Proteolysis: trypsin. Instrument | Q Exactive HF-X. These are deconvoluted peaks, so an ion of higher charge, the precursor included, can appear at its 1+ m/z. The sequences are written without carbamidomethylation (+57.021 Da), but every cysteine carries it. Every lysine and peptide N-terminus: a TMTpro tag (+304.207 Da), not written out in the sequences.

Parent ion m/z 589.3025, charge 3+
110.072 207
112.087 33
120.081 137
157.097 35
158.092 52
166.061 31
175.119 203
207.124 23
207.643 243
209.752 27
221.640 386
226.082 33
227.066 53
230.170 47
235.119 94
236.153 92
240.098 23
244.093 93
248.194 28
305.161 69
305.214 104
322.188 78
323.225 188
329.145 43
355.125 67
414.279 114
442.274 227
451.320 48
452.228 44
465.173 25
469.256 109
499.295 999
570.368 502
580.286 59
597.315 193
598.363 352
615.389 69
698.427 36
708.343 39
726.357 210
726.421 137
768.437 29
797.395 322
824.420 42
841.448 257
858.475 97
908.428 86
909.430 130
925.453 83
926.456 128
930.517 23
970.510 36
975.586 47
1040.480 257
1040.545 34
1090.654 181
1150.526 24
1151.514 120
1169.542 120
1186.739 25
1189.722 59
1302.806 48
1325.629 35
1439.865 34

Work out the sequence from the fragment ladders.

At charge 3+, a precursor m/z of 589.3025 gives a neutral mass of 1764.886 Da.

y ions in order from the C-terminus, measured from water plus a proton (19.018):
y1 175.119: +156.101 = R
y2 322.188: +147.069 = F
y3 469.256: +147.068 = F
y4 597.315: +128.059 = Q
y5 726.357: +129.042 = E
y6 797.395: +71.038 = A
y7 925.453: +128.058 = Q
y8 1040.480: +115.027 = D
From the final y ion to the whole peptide (MH+): 725.41 = residues left unassigned

Take a proton (1.007) as the start and read the b series from the N-terminus:
b1 442.274: +441.267 = H with the terminal +304.21
b2 499.295: +57.021 = G
b3 598.363: +99.068 = V
b4 726.421: +128.058 = Q
b5 841.448: +115.027 = D
b7 1040.545: +199.097 = a mass that would fit A + Q

For the matched peptide, HGVQDQAEQFFR, the calculated mass is 1764.887 Da.

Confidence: high, 99%
Ions assigned:
  499.295 b2
  570.368 a3
  221.640 b1(2+)
  598.363 b3
  797.395 y6
  841.448 b5
  1040.480 y8
  442.274 b1
  726.357 y5
  110.072 imm(H)
  175.119 y1
  597.315 y4
  726.421 b4
  120.081 imm(F)
  1151.514 y9-17
  414.279 a1
  469.256 y3
  305.214 cleaved tag
  244.093 QD internal
  908.428 y7-17
  925.453 y7
  322.188 y2
  305.161 y2-17
  580.286 y4-17
  158.092 y1-17
  452.228 y3-17
  329.145 QAE internal
  824.420 b5-17
  708.343 y5-18
  698.427 a4
  157.097 GV internal
  1040.545 b7
  112.087 imm(R-17)
  1150.526 y9-18